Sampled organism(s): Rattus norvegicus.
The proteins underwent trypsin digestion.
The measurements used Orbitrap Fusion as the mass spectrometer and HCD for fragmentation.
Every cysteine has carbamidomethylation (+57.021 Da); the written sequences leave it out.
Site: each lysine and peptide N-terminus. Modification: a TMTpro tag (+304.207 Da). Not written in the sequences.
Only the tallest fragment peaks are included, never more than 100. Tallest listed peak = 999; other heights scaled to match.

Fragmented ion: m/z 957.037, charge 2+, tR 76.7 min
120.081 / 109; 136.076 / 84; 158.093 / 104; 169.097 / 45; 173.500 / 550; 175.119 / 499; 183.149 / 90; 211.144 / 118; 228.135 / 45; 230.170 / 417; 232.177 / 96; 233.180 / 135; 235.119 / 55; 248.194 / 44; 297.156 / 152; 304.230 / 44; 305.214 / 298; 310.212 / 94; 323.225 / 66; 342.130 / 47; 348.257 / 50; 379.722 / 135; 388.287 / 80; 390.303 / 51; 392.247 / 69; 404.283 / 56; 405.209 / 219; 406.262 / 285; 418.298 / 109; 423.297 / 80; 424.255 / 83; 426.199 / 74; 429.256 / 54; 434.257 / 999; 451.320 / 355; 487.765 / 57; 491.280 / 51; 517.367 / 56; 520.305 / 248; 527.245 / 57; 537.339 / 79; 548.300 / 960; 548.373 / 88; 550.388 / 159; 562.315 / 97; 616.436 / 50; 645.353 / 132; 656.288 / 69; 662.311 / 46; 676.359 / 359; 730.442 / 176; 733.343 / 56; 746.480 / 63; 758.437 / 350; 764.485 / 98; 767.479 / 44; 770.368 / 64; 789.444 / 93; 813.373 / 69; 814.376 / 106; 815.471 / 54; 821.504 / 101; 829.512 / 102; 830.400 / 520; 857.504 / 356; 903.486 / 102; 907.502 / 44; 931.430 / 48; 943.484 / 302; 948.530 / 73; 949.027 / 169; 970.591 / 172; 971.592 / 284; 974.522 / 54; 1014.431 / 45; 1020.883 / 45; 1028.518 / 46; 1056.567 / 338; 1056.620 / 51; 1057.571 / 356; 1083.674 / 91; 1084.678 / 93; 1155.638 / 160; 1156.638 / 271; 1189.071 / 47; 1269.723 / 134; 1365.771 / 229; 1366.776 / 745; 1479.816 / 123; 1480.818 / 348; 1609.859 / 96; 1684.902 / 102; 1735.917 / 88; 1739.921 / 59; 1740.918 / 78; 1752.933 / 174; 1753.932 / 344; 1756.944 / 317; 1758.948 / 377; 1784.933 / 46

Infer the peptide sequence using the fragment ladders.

Precursor m/z 957.037, charge 2+, neutral mass 1912.059 Da.

From a start of water plus a proton (19.018), the y ions read from the C-terminal end:
y1 175.119: +156.101 = R
y3 405.209: +230.090 = a gap that may be E + T, or M + V (this step gives no order)
y5 662.311: +257.102 = a gap that may be A + W, or C(+57.02) + P, or E + Q (this step gives no order)
y6 733.343: +71.032 = A
y7 830.400: +97.057 = P
y8 943.484: +113.084 = L/I
y9 1056.567: +113.083 = L/I
y10 1155.638: +99.071 = V
y12 1365.771: +210.133 = a gap that may be L/I + P (this step gives no order)
y13 1479.816: +114.045 = N
Going from the last y ion to the whole peptide (MH+): 433.25 = E with the terminal +304.21

The b series is read from the N-terminus and starts from a proton (1.007):
b1 434.257: +433.250 = E with the terminal +304.21
b2 548.300: +114.043 = N
b3 645.353: +97.053 = P
b4 758.437: +113.084 = L/I
b5 857.504: +99.067 = V
b6 970.591: +113.087 = L/I
b7 1083.674: +113.083 = L/I

Reading, N- to C-terminus: ENPLVLLPA<257.102><230.090>R (unresolved stretches are given as masses). I and L are not distinguished.

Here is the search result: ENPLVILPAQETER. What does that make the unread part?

257.102: QE, 257.101 by calculation
230.090: TE, 230.090 by calculation
Total: 1912.059 Da calculated, 1912.059 Da from the precursor.

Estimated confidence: near certain
Fragment ions: y1-NH3 (158.093) | y1 (175.119) | int(PAQ) (297.156) | intact tag (305.214) | int(PLV) (310.212) | y3 (405.209) | a1 (406.262) | int(PLVI) (423.297) | int(NPLV) (424.255) | int(PAQE) (426.199) | b1 (434.257) | a2 (520.305) | int(PAQET) (527.245) | b2 (548.300) | b3 (645.353) | int(PAQETE) (656.288) | y5 (662.311) | a4 (730.442) | y6 (733.343) | b4 (758.437) | y7-NH3 (813.373) | a5 (829.512) | y7 (830.400) | b5 (857.504) | y8 (943.484) | prec-NH3++ (948.530) | b6 (970.591) | y9 (1056.567) | y9 isotope (1057.571) | b7 (1083.674) | b7 isotope (1084.678) | y10 (1155.638) | y12 (1365.771) | y13 (1479.816)